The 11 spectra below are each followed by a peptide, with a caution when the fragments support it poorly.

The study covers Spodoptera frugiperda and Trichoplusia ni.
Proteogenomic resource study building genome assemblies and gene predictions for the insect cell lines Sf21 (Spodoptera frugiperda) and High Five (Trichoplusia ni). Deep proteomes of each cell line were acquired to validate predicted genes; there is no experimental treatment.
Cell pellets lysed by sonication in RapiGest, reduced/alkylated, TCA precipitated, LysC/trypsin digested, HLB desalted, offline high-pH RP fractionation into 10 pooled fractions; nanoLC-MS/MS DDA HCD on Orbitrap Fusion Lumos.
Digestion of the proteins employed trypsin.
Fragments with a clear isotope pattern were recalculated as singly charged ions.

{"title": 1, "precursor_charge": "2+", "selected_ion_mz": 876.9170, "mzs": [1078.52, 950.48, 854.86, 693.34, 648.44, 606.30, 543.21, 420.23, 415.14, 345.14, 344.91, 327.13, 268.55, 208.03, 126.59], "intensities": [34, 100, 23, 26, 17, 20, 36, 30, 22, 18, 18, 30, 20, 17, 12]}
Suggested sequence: DTQESIQGLSSWC[Carbamidomethyl]LK via the M+1 peak (good)
What each peak is: y3 +C[Carbamidomethyl]LK (420.23) | y4 +W (606.30) | y5 +S (693.34) | y8 +GLS (950.48) | y9 +Q (1078.52) | b3 +DTQ (345.14) | b3-H2O (327.13) | b5-H2O (543.21)

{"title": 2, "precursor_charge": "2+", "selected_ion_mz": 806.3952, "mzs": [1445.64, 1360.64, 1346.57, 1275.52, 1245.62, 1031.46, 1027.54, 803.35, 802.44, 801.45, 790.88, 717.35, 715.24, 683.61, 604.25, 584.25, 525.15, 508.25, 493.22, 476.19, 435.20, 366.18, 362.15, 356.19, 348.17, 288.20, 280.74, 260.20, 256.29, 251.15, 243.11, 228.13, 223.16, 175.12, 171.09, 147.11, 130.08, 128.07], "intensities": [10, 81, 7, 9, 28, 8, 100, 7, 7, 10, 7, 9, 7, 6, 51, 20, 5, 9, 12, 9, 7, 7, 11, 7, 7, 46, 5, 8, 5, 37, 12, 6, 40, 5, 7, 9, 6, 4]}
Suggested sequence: HLDSMPEPLSTDIR via the M+1 peak (good)
What each peak is: y1 +R (175.12) | y2 +I (288.20) | y7 (801.45) | y9 +PE (1027.54) | y11 +SM (1245.62) | y12 +D (1360.64) | b2 +HL (251.15) | b3 +D (366.18) | b5 +SM (584.25) | b3-H2O (348.17) | b4-H2O (435.20) | a2 (223.16)

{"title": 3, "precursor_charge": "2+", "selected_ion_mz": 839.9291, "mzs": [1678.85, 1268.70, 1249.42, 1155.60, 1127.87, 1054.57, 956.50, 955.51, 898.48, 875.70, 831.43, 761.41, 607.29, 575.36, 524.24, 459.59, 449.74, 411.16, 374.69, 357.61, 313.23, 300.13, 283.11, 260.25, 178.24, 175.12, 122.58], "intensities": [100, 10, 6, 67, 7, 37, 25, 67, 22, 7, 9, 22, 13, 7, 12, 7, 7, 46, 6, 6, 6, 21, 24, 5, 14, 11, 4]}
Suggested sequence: AN[Ammonia-loss]GGQLTVGHGETVTVR (tentative); ANGGQ[Ammonia-loss]LTVGHGETVTVR (speculative)
What each peak is, taking the likeliest candidate: y1 +R (175.12) | y5 (575.36) | y7 +GE (761.41) | y8 +H (898.48) | y8^2+ (449.74) | y9 +G (955.51) | y10 +V (1054.57) | y11 +T (1155.60) | y12 +L (1268.70) | b4 (283.11) | b5 +Q (411.16) | b6 +L (524.24) | b7-H2O (607.29) | precursor-NH3^2+ (831.43) | precursor (1678.85)

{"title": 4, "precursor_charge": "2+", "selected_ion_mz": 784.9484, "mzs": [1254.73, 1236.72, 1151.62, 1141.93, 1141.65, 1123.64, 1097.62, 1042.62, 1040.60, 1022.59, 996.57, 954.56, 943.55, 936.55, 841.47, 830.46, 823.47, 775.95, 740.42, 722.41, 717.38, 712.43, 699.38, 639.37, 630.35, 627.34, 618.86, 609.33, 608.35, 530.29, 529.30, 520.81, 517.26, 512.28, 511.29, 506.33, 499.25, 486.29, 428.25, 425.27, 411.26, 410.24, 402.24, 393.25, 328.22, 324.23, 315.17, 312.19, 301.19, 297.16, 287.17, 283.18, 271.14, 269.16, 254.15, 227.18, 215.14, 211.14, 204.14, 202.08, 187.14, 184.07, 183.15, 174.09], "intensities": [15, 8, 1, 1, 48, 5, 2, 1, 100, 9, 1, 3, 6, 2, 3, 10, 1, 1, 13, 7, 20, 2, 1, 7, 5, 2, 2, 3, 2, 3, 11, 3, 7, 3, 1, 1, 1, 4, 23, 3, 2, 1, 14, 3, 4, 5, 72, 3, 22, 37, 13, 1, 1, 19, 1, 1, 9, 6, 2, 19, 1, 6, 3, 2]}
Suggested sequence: [Carbamyl]-GTILTPLISLDTPGK (fair)
What each peak is: y2 +GK (204.14) | y3 +P (301.19) | y4 +T (402.24) | y5 +D (517.26) | y6 +L (630.35) | y7 +S (717.38) | y8 +I (830.46) | y9 +L (943.55) | y10 +P (1040.60) | y10^2+ (520.81) | y11 +T (1141.65) | y12 +L (1254.73) | b2 +[Carbamyl]-GT (202.08) | b3 +I (315.17) | b4 +L (428.25) | b5 +T (529.30) | y3-H2O (283.18) | y5-H2O (499.25) | y7-H2O (699.38) | y10-H2O (1022.59) | y11-H2O (1123.64) | y12-H2O (1236.72) | y12-H2O^2+ (618.86) | b2-H2O (184.07) | b3-H2O (297.16) | b4-H2O (410.24) | b5-H2O (511.29) | a2 (174.09) | a3 (287.17) | precursor-H2O^2+ (775.95) | internal PL-CO (183.15) | internal TI-CO (187.14) | internal PL (211.14) | internal TI (215.14) | internal IL (227.18) | internal LTP (312.19) | internal PLI (324.23) | internal TIL (328.22) | internal PLIS (411.26) | internal ILTP (425.27) | internal PLISLD (639.37)

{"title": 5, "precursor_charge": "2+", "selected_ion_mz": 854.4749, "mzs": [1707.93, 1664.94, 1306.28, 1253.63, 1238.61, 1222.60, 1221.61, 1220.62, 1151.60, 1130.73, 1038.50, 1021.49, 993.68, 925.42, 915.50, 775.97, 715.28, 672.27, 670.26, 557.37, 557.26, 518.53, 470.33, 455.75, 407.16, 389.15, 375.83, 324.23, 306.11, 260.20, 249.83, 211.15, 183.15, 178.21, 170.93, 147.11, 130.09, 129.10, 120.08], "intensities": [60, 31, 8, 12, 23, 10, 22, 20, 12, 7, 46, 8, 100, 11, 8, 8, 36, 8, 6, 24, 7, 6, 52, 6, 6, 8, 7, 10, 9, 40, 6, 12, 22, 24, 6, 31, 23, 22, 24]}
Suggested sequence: [Carbamyl]-DFTGNHPLLLSPLLK (fair)
What each peak is: y1 +K (147.11) | y2 +L (260.20) | y4 +PL (470.33) | y5 +S (557.37) | y9 (993.68) | y10 +H (1130.73) | b2 +[Carbamyl]-DF (306.11) | b3 +T (407.16) | b6 +GNH (715.28) | b8 +PL (925.42) | b9 +L (1038.50) | b10 +L (1151.60) | b11 +S (1238.61) | y1-H2O (129.10) | y1-NH3 (130.09) | b3-H2O (389.15) | b9-NH3 (1021.49) | b11-H2O (1220.62) | b11-NH3 (1221.61) | internal PL-CO (183.15) | internal PL (211.15) | internal PLL (324.23) | immonium F (120.08)

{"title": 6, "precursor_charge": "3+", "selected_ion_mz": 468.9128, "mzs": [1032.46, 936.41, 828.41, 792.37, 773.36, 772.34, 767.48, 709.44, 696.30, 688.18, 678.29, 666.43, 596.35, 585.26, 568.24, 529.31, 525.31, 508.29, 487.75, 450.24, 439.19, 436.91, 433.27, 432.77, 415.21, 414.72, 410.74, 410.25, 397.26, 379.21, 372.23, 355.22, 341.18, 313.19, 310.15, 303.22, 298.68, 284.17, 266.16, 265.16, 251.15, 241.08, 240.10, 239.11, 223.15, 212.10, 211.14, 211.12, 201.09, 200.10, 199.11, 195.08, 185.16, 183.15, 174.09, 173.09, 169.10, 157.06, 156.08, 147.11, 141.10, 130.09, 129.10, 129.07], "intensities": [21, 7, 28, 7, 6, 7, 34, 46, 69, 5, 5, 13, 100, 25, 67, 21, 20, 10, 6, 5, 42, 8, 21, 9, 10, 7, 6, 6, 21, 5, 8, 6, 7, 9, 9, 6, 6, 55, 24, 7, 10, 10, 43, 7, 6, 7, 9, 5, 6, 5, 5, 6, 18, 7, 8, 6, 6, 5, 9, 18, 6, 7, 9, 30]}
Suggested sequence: QQAEE[Dehydrated]QLAQIHK (tentative); QQAE[Dehydrated]EQLAQIHK (speculative)
What each peak is, taking the likeliest candidate: y1 +K (147.11) | y2 +H (284.17) | y3 +I (397.26) | y4 +Q (525.31) | y5 +A (596.35) | y5^2+ (298.68) | y6 +L (709.44) | y6^2+ (355.22) | b5 (568.24) | b6 +Q (696.30) | y1-H2O (129.10) | y1-NH3 (130.09) | y2-H2O (266.16) | y4-NH3 (508.29) | b2-H2O (239.11) | b2-NH3 (240.10) | b3-H2O (310.15) | b4-H2O (439.19) | b6-H2O (678.29) | internal AE-CO (173.09) | internal QA (200.10) | internal AE (201.09) | internal IH-CO (223.15) | internal EE[Dehydrated] (241.08) | internal IH (251.15) | internal QLA (313.19) | internal QIH (379.21) | internal AQIH (450.24)

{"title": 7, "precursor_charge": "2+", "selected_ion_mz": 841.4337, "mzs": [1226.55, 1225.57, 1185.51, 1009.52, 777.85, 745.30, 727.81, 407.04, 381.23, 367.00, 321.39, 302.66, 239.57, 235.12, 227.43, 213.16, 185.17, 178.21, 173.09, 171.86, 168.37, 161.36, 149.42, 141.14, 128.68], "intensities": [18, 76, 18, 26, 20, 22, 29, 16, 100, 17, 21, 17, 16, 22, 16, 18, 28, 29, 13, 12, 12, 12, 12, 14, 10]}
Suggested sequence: LVTAASEDATNNIPHK via the M+1 peak (fair)
What each peak is: y3 +PHK (381.23) | y9 (1009.52) | y11 +SE (1225.57) | b2 +LV (213.16) | a2 (185.17) | internal TA (173.09) | internal PH (235.12)

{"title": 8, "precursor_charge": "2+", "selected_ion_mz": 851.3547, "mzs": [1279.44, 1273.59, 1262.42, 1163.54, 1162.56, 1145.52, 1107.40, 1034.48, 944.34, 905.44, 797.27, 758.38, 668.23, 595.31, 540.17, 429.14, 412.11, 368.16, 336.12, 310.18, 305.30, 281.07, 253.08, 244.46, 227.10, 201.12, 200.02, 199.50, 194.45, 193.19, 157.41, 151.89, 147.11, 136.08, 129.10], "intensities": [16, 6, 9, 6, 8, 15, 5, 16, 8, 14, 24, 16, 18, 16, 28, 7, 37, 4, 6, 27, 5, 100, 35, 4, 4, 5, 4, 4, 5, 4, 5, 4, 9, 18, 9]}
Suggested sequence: C[Pyro-carbamidomethyl]HMQQEFYGDIYK (fair)
What each peak is: y1 +K (147.11) | y2 +Y (310.18) | y5 +GDI (595.31) | y6 +Y (758.38) | y7 +F (905.44) | y8 +E (1034.48) | b2 +C[Pyro-carbamidomethyl]H (281.07) | b3 +M (412.11) | b4 +Q (540.17) | b5 +Q (668.23) | b6 +E (797.27) | b7 +F (944.34) | b8 +Y (1107.40) | y1-H2O (129.10) | y9-NH3 (1145.52) | b10-NH3 (1262.42) | a2 (253.08) | internal YGD (336.12) | immonium Y (136.08)

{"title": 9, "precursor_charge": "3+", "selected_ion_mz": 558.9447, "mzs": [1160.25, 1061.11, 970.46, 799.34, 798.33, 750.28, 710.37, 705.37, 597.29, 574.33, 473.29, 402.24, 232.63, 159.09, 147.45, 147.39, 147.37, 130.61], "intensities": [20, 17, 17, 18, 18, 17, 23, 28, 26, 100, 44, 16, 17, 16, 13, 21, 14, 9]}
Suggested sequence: [Glu->pyro-Glu]-EKLEDLEMMTALNR (speculative)
What each peak is: y3 +LNR (402.24) | y4 +A (473.29) | y5 +T (574.33) | y6 +M (705.37) | b5 (597.29) | b6 +L (710.37) | b8 +EM (970.46) | b4-H2O^2+ (232.63)

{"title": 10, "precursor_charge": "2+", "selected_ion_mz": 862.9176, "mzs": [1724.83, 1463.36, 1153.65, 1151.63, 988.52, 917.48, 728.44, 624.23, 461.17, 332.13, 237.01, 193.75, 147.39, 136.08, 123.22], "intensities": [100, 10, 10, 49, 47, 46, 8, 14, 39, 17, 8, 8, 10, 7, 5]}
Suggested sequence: YN[Ammonia-loss]AEYIAGGSVQNSLR (tentative)
What each peak is: y9 (917.48) | y10 +A (988.52) | b3 +YN[Ammonia-loss]A (332.13) | b4 +E (461.17) | b5 +Y (624.23) | precursor (1724.83) | immonium Y (136.08)

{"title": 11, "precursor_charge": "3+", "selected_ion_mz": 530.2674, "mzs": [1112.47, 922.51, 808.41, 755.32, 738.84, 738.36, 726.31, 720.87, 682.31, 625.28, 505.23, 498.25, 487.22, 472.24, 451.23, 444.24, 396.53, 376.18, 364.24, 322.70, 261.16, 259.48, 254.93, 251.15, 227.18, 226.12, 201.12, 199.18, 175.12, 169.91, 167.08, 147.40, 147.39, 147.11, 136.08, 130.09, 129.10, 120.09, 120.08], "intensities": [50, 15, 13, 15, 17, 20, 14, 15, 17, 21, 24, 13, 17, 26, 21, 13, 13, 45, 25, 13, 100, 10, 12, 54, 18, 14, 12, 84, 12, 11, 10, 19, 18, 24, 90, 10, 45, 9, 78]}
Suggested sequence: LLLHLEDSYEN[Deamidated]NK (good); LLLHLEDSYENN[Deamidated]K (speculative)
What each peak is, taking the likeliest candidate: y1 +K (147.11) | y2 +N (261.16) | y3 +N[Deamidated] (376.18) | y4 +E (505.23) | y6 +SY (755.32) | y9 +LED (1112.47) | y10^2+ +H (625.28) | y12^2+ +LL (738.36) | b2 +LL (227.18) | y1-H2O (129.10) | y1-NH3 (130.09) | y4-H2O (487.22) | a2 (199.18) | internal LH (251.15) | internal LLH (364.24) | immonium Y (136.08)